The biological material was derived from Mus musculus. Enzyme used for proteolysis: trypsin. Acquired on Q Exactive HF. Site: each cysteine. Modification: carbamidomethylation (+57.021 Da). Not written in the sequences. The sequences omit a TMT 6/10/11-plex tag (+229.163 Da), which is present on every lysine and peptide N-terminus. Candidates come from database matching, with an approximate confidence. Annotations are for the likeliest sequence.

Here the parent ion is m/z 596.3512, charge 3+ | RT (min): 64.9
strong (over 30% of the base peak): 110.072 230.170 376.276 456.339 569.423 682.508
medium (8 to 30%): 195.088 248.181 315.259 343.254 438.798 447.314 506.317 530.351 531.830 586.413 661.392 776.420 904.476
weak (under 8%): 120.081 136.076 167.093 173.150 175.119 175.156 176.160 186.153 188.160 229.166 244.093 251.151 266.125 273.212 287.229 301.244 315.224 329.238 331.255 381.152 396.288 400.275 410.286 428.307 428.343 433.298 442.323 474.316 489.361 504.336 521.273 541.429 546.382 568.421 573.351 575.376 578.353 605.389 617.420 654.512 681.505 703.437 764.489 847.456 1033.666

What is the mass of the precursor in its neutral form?
1786.032 Da, from (m/z − 1.00728) × 3.

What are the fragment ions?
376.276 [y1+]; 447.314 [y2+]; 578.353 [y3+]; 343.254 [b1+]; 456.339 [b2+]; 569.423 [b3+]; 682.508 [b4+]; 410.286 [b5++]; 438.798 [b6++]; 474.316 [b7++]; 531.830 [b8++]; 661.392 [y4-CH4SO+]; 776.420 [y5-CH4SO+]; 847.456 [y6-CH4SO+]; 904.476 [y7-CH4SO+]; 315.259 [a1+]; 428.343 [a2+]; 541.429 [a3+]; 654.512 [a4+]; 167.093 [internal HG-CO]; 195.088 [internal HG]; 244.093 [internal GAD]; 251.151 [internal LH]; 266.125 [internal HGA]; 381.152 [internal HGAD]; 110.072 [immonium H]; 230.170 [tag ion]

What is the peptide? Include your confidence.
LLLLHGADM[+15.9949]MAK
How sure: 98%

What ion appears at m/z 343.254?
The peak at m/z 343.254 is b1+: the first residue (L), charge 1+.

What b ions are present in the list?
b1, b2, b3, b4, b5, b6, b7 and b8.

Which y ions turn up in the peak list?
y1, y2 and y3.